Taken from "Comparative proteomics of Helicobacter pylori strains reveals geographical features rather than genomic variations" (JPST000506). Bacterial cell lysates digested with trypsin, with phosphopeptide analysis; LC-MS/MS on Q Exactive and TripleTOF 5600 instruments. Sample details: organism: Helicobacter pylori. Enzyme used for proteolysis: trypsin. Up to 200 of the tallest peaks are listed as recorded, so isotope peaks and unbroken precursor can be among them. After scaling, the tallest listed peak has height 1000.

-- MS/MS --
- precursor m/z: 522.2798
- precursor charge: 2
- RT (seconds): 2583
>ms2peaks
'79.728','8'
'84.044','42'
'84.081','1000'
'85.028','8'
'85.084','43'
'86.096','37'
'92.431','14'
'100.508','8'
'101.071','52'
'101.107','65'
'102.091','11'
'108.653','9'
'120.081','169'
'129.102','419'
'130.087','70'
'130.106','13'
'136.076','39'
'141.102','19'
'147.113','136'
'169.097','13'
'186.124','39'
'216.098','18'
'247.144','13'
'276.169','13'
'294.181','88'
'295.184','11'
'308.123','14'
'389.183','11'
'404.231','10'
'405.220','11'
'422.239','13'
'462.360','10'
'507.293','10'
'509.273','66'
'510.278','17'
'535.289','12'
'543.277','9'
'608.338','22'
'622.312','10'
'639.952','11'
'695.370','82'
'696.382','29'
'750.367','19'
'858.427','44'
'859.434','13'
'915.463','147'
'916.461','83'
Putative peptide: KGYSVSQFK
Match confidence: high, 99%
PTMs: none | Molecular formula: C48H74N12O14 | Calculated mass: 1042.5447 Da | Precursor error: +0.3 ppm | Share of listed intensity explained: 93% | Bonds covered: 8 of 8 | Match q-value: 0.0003 | Observed mass: 1042.545 Da | Residues whose order the peaks leave open: none
Annotation:
84.081: Imm-K-NH3
129.102: y1-H2O+
120.081: Imm-F
915.463: y8+
147.113: y1+
294.181: y2+
916.461: y8+ iso1
695.370: y6+
130.087: y1-NH3+
509.273: y4+
101.107: a1+
101.071: Imm-Q
858.427: y7+
85.084: Imm-K-NH3 iso1
84.044: Imm-Q-NH3
186.124: b2+
136.076: Imm-Y
608.338: y5+
750.367: b7+
510.278: y4+ iso1
308.123: internal-GYS
422.239: y3+
130.106: y1-H2O+ iso1
169.097: b2-NH3+
276.169: y2-H2O+
859.434: y7+ iso1
535.289: b5+
405.220: y3-NH3+
295.184: y2+ iso1
404.231: y3-H2O+
622.312: b6+
507.293: a5+